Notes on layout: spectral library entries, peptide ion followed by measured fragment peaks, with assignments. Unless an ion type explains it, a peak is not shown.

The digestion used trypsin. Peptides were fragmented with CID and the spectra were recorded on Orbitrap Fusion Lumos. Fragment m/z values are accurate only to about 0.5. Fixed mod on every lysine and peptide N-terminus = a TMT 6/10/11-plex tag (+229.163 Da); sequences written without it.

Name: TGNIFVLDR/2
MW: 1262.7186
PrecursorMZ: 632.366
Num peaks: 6
386.2 129 y3-NH3+
623.5 999 precursor-H2O++
861.4 375 b6+
933.5 273 y8+
974.5 149 b7+
1089.6 907 b8+
Confidence in the match: 0.99